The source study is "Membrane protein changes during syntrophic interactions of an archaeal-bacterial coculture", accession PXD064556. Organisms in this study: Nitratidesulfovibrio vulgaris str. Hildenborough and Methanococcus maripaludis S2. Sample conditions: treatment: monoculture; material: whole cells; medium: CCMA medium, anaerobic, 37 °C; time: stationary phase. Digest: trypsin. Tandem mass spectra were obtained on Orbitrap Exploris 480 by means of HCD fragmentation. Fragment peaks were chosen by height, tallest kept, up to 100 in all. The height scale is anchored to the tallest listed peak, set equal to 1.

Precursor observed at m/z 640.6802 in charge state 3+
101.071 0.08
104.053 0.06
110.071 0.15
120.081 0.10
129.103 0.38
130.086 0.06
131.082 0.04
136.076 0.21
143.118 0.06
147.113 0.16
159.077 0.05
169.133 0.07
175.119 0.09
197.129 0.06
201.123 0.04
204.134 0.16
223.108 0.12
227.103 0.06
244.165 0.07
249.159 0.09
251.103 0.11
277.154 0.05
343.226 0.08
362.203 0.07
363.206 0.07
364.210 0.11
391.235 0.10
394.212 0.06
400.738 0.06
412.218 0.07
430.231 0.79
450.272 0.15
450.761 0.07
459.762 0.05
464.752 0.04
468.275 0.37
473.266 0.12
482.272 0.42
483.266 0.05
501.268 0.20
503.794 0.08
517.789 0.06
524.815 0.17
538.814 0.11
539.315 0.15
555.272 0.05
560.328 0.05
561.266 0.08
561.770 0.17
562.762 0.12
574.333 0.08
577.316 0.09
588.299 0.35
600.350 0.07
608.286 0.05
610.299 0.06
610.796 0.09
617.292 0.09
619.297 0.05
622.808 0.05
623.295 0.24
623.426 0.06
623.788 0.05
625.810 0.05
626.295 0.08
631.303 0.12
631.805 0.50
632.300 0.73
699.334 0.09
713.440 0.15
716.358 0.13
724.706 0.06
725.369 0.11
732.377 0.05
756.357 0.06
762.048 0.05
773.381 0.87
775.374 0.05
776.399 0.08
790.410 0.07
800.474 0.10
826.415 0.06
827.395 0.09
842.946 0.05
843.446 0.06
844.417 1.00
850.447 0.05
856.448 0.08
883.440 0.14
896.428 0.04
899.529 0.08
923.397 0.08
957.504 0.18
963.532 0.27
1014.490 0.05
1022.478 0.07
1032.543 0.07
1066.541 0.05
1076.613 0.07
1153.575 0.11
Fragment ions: 101.071 (immonium Q) | 104.053 (immonium M) | 129.103 (y1-H2O) | 130.086 (y1-NH3) | 131.082 (int(SA-CO)) | 136.076 (immonium Y) | 147.113 (y1) | 159.077 (int(SA)) | 169.133 (int(PV-CO)) | 197.129 (int(PV)) | 201.123 (int(IS)) | 204.134 (y2) | 223.108 (int(SY-CO)) | 227.103 (int(PE)) | 249.159 (int(YI-CO)) | 251.103 (int(SY)) | 277.154 (int(YI)) | 400.738 (b7++) | 412.218 (y4-H2O) | 430.231 (y4) | 473.266 (b8-H2O++) | 482.272 (b8++) | 501.268 (y5) | 538.814 (b9++) | 539.315 (b9++ iso1) | 574.333 (b10++) | 588.299 (y6) | 600.350 (b5) | 699.334 (y7-NH3) | 713.440 (b6) | 716.358 (y7) | 756.357 (y8-NH3) | 773.381 (y8) | 800.474 (b7) | 826.415 (y9-H2O) | 827.395 (y9-NH3) | 844.417 (y9) | 850.447 (b16-NH3++) | 957.504 (y10) | 963.532 (b8) | 1076.613 (b9)
Sequence: M(+15.99)KKPVISYIAGQSAPEGK (0.99)
Formula: C85H142N22O26S | Explained intensity: 55% | Bond coverage: 12 of 17 | Protein: Succinate--CoA ligase [ADP-forming] subunit alpha (sucD, Q6LYN5) | Location: 226-243